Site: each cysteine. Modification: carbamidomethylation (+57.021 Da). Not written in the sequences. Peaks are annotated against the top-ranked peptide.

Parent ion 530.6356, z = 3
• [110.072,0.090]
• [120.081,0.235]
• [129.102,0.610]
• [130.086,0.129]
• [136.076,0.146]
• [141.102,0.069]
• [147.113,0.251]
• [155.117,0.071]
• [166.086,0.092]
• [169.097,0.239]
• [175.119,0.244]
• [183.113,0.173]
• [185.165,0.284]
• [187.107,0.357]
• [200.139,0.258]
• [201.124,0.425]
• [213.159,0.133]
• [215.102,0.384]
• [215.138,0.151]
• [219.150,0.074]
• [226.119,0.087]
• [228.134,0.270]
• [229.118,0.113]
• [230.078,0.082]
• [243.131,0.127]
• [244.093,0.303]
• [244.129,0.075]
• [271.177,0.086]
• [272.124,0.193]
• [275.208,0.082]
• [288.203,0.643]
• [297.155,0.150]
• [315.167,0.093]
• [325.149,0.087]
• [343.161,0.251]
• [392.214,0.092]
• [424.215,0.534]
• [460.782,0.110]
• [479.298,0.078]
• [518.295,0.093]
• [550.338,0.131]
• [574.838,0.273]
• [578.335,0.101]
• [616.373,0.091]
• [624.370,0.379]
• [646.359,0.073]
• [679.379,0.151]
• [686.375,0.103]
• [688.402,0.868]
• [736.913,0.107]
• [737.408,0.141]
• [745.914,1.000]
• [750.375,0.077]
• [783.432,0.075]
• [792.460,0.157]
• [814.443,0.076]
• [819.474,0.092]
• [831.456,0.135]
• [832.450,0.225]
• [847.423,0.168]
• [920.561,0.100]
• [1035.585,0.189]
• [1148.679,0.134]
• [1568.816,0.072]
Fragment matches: 147.113: y1 | 275.208: y2 | 479.298: y4 | 550.338: y5 | 679.379: y6 | 792.460: y7 | 920.561: y8 | 460.782: y8++ | 1035.585: y9 | 518.295: y9++ | 574.838: y10++ | 624.370: y11++ | 688.402: y13++ | 745.914: y14++ | 215.102: b2 | 272.124: b3 | 343.161: b4 | 129.102: y1-H2O | 130.086: y1-NH3 | 736.913: y14-H2O++ | 737.408: y14-NH3++ | 325.149: b4-H2O | 424.215: b5-H2O | 187.107: a2 | 244.129: a3 | 315.167: a4 | 185.165: internal VL-CO | 201.124: internal LD-CO | 213.159: internal VL | 228.134: internal GAV | 229.118: internal LD | 244.093: internal DGA | 120.081: F immonium
Likeliest peptide: VDGAVLDKLEAGFKK, 0.99
PTMs: none
Molecular formula: C72H120N18O22
Calculated monoisotopic mass: 1588.8825 Da
Intensity explained: 67%
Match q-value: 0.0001
Protein: arginine kinase (PSYICH_LOCUS4145, A0A9P0CNS8)

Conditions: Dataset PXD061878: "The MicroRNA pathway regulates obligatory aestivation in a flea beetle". The sample originates from Psylliodes chrysocephalus. Recorded for this sample: material: whole body, adult females (pool of 4). Cleaved with trypsin. Peptides were fragmented with HCD and the spectra were recorded on Q Exactive.